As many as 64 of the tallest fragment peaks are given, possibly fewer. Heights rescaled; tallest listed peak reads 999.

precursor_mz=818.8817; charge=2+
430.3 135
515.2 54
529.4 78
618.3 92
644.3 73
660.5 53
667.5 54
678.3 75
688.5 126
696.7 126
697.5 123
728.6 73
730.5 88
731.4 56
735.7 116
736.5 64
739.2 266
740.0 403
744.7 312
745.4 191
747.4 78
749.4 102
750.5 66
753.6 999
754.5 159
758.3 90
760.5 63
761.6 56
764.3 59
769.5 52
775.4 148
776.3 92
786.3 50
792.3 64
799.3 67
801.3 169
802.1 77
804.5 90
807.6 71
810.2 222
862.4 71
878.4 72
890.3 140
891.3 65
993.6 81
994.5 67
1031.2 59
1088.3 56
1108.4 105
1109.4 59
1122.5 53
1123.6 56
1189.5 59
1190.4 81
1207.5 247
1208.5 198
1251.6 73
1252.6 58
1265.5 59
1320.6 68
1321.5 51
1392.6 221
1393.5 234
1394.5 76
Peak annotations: [(430.3, "y4"), (529.4, "y5 +V"), (660.5, "y6 +M"), (993.6, "y9 +MDS"), (1122.5, "y10 +E"), (1251.6, "y11 +E"), (515.2, "b5"), (644.3, "b6 +E"), (775.4, "b7 +M"), (890.3, "b8 +D"), (1108.4, "b10 +SM"), (1207.5, "b11 +V"), (1392.6, "b13 +GK"), (753.6, "b14 2+ +I"), (758.3, "b7-NH3"), (1189.5, "b11-H2O"), (1190.4, "b11-NH3"), (810.2, "precursor-H2O 2+"), (776.3, "b7 isotope"), (891.3, "b8 isotope"), (1109.4, "b10 isotope"), (1208.5, "b11 isotope"), (1252.6, "y11 isotope"), (1393.5, "b13 isotope")]
Candidates:
  GDNVEEMDSMVGKIL	99%
Monoisotopic mass: 1635.7484 Da
Mass error: +0.3 ppm
Bond coverage: 10 of 14
Protein: Arylsulfatase F (ARSF, P54793)
Protein positions: 312-326
Species: Homo sapiens

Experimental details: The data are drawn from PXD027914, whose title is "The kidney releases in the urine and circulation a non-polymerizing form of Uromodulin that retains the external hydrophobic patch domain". Taxonomy: Homo sapiens. The sample: method: Orbitrap Fusion Lumos, chymotrypsin digest, CID. Proteins were digested with chymotrypsin. Ions fragmented via CID. Expect fragment mass errors of up to 0.5 m/z.